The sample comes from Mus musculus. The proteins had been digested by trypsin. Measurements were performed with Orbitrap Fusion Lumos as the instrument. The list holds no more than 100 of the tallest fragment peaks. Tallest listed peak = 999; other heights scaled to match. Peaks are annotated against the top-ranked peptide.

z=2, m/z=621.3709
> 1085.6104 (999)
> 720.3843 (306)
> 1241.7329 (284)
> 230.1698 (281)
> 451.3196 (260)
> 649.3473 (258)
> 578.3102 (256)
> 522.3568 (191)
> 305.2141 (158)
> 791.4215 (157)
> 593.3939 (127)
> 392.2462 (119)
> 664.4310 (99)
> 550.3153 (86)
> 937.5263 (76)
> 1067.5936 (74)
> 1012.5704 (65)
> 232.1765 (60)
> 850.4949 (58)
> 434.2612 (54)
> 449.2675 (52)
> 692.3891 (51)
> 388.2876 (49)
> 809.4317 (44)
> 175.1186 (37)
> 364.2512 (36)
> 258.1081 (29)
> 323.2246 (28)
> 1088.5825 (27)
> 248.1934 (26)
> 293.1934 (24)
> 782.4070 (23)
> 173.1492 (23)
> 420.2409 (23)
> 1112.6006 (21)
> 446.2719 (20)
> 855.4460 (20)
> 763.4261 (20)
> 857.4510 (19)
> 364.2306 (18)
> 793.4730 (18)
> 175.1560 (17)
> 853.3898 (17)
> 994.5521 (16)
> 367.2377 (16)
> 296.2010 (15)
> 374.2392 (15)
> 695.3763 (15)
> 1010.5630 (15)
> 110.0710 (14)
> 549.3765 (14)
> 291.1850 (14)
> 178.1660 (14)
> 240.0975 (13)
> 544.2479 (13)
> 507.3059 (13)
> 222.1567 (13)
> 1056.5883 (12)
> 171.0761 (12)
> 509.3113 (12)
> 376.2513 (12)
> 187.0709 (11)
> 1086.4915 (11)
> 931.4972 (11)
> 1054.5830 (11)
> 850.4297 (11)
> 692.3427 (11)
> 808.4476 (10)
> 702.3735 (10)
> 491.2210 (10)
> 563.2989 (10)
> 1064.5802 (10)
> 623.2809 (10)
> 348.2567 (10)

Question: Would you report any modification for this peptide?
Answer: Yes. Modification list: a TMTpro tag on the N-terminus and a TMTpro tag on K7.

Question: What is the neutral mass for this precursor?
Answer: Result 1240.727 Da; calc: (m/z − 1.00728) × 2.

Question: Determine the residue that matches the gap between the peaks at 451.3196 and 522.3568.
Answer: The gap amounts to 71.0372; the matching residue is alanine (A) at residue mass 71.0371.

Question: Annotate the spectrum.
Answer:
- 187.0709: internal-GE
- 240.0975: internal-GEA-H2O
- 258.1081: internal-GEA
- 305.2141: cleaved tag
- 364.2512: a1
- 392.2462: b1
- 449.2675: b2
- 451.3196: y1
- 522.3568: y2
- 550.3153: a3
- 578.3102: b3
- 593.3939: y3
- 649.3473: b4
- 664.4310: y4
- 692.3891: a5
- 702.3735: b5-H2O
- 720.3843: b5
- 763.4261: a6
- 791.4215: b6
- 793.4730: y5
- 850.4949: y6
- 1241.7329: p

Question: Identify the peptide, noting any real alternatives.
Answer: [+304.2071]-SGEAAAK[+304.2071] (99%)

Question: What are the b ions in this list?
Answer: b1, b2, b3, b4, b5 and b6.

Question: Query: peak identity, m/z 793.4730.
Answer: Identity of m/z 793.4730: y5 - the last 5 residues (EAAAK), charge 1+.